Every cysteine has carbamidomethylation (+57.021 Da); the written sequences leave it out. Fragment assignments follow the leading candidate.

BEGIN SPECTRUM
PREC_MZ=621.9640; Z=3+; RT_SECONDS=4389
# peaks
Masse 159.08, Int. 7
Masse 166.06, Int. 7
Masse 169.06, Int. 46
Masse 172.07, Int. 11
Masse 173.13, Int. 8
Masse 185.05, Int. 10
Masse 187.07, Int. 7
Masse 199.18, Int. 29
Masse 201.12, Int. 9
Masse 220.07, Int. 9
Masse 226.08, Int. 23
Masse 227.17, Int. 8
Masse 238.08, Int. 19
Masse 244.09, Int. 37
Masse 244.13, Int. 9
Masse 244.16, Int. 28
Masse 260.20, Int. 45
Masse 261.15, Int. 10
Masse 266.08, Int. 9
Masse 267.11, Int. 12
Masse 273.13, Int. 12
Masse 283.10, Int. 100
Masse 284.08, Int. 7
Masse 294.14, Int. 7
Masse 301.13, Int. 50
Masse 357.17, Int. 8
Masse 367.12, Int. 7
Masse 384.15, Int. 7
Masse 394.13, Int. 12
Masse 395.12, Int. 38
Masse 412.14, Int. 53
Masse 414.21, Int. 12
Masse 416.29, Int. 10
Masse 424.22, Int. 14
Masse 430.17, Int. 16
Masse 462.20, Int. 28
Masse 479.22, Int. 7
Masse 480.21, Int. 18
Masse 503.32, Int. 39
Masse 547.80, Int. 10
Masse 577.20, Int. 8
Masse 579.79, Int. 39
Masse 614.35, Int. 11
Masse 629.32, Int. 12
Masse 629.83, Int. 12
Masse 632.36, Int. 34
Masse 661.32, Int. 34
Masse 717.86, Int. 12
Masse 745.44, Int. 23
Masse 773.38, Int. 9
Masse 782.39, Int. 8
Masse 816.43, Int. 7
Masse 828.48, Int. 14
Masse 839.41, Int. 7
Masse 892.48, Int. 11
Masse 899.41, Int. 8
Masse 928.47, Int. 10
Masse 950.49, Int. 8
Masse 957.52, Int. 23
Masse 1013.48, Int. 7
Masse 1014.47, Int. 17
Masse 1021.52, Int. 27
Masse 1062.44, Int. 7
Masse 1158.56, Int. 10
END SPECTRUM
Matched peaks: -
Top hit: no confident match
Observed mass: 1862.870 Da

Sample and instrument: Protein digestion was performed with trypsin. MS used: Q Exactive.